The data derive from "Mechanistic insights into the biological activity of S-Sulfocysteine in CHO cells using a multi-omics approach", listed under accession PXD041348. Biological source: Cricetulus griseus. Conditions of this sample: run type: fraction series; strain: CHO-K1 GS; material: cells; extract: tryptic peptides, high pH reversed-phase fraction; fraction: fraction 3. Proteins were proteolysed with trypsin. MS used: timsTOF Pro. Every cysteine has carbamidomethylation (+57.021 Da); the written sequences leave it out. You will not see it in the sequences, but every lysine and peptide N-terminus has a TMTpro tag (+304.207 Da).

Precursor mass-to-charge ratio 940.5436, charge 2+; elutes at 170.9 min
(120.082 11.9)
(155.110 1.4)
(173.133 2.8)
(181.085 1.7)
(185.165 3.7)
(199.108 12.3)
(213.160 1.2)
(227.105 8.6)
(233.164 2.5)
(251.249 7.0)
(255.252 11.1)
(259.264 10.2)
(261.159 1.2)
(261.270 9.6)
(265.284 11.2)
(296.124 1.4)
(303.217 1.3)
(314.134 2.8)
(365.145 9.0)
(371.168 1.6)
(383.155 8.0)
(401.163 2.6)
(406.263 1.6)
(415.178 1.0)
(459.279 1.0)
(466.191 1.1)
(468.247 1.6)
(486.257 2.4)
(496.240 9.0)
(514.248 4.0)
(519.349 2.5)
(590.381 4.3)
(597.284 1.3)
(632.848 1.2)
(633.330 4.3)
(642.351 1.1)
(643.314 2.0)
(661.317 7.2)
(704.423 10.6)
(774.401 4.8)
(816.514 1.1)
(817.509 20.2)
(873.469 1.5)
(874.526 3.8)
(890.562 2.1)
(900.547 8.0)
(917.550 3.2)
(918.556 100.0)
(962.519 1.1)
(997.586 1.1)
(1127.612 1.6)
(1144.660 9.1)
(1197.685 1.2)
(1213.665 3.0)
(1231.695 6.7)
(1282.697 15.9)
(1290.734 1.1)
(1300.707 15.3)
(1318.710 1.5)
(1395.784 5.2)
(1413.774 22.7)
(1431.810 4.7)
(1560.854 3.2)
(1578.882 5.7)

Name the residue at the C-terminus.
A, alanine.

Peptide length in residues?
Length: 15 residues.

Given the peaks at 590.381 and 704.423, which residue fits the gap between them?
A difference of 114.042 is observed; it matches asparagine (N), residue mass 114.043.

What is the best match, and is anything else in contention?
TLANLTPESSLFIVA
Probability: 99%

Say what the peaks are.
  120.082 imm(F)
  185.165 int. IV-CO
  199.108 int. TP
  213.160 int. IV
  227.105 int. PE
  233.164 int. LF-CO
  261.159 int. LF
  296.124 int. PES-H2O
  314.134 int. PES
  406.263 b1
  514.248 int. PESSL
  519.349 b2
  590.381 b3
  661.317 int. PESSLF
  704.423 b4
  817.509 b5
  890.562 a6
  900.547 b6-H2O
  918.556 b6
  962.519 y9
  997.586 b7-H2O
  1127.612 b8-NH3
  1144.660 b8
  1213.665 b9-H2O
  1231.695 b9
  1300.707 b10-H2O
  1318.710 b10
  1413.774 b11-H2O
  1431.810 b11
  1560.854 b12-H2O
  1578.882 b12

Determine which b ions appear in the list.
b1, b2, b3, b4, b5, b6, b8, b9, b10, b11 and b12.

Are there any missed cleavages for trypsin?
Zero.

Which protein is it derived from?
Glucose-6-phosphate isomerase (GPI, P50309), residues 195 to 209; number of other genes with the same peptide: 2.

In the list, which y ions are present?
y9.